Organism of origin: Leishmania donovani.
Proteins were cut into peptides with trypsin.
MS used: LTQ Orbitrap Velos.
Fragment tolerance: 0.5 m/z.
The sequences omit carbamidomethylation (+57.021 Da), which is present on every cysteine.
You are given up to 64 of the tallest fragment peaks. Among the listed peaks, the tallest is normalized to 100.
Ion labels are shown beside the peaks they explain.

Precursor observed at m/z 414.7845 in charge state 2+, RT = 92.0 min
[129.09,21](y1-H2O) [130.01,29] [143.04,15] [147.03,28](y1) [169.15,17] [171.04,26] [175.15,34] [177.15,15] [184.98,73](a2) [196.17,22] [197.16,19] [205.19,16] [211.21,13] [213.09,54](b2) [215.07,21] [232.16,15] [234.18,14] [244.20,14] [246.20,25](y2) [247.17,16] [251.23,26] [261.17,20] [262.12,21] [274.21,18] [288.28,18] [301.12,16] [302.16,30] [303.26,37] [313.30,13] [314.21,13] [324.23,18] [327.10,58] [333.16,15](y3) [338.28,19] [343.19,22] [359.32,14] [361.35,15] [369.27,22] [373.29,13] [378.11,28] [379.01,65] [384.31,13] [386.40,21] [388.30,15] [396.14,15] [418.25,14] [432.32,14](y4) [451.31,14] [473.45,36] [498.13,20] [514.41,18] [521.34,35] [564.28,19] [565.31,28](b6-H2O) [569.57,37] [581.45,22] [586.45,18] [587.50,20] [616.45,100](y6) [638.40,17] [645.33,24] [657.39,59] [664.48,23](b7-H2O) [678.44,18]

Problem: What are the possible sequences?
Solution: VLALVSVK
Certainty: firm

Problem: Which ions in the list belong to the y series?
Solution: y1, y2, y3, y4 and y6.